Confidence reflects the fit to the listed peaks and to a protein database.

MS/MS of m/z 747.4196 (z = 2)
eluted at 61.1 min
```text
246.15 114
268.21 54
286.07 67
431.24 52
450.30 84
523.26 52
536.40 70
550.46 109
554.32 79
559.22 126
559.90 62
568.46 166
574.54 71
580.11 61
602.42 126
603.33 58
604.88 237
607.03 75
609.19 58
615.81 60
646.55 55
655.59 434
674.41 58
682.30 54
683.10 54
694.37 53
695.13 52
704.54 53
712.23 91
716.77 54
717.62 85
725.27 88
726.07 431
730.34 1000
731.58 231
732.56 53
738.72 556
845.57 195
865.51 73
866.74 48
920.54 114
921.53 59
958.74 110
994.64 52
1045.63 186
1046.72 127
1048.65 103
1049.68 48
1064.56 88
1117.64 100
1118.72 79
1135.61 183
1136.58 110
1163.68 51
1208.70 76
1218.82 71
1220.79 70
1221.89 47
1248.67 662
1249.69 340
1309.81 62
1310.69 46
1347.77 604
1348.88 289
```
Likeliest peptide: ALTYSLDRQSIVK (confidence 99%)
Modified residues: none | Formula: C66H112N18O21 | Bond coverage: 12 of 12 | From protein: Oligopeptide-binding protein OppA (oppA, P24141) | Location: 320-332 | Taxon: Bacillus subtilis | Observed mass: 1492.825 Da
Annotated peaks:
```text
246.15 114 = y2
268.21 54 = b3-H2O
286.07 67 = b3
431.24 52 = b4-H2O
450.30 84 = none
523.26 52 = y9^2+
536.40 70 = b5
550.46 109 = none
554.32 79 = none
559.22 126 = none
559.90 62 = none
568.46 166 = b10^2+
574.54 71 = y5
580.11 61 = none
602.42 126 = none
603.33 58 = none
604.88 237 = y10^2+
607.03 75 = none
609.19 58 = none
615.81 60 = none
646.55 55 = none
655.59 434 = y11^2+
674.41 58 = b12^2+
682.30 54 = none
683.10 54 = none
694.37 53 = none
695.13 52 = none
704.54 53 = none
712.23 91 = y12^2+
716.77 54 = none
717.62 85 = none
725.27 88 = none
726.07 431 = none
730.34 1000 = y6
731.58 231 = none
732.56 53 = none
738.72 556 = precursor-H2O^2+
845.57 195 = y7
865.51 73 = none
866.74 48 = none
920.54 114 = b8
921.53 59 = b8 isotope
958.74 110 = y8
994.64 52 = none
1045.63 186 = y9
1046.72 127 = y9 isotope
1048.65 103 = b9
1049.68 48 = b9 isotope
1064.56 88 = none
1117.64 100 = b10-H2O
1118.72 79 = none
1135.61 183 = b10
1136.58 110 = b10 isotope
1163.68 51 = none
1208.70 76 = y10
1218.82 71 = none
1220.79 70 = a11
1221.89 47 = none
1248.67 662 = b11
1249.69 340 = b11 isotope
1309.81 62 = y11
1310.69 46 = y11 isotope
1347.77 604 = b12
1348.88 289 = b12 isotope
```

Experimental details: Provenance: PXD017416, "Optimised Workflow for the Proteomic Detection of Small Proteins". The material is from Bacillus subtilis subsp. subtilis str. 168. Conditions of this sample: strain: 168 trp+; material: cells; extract: Lys-C digest; method: LTQ Orbitrap Elite, CID. MS/MS fragmentation: CID. Low-resolution MS/MS; allow 0.5 m/z on fragment masses.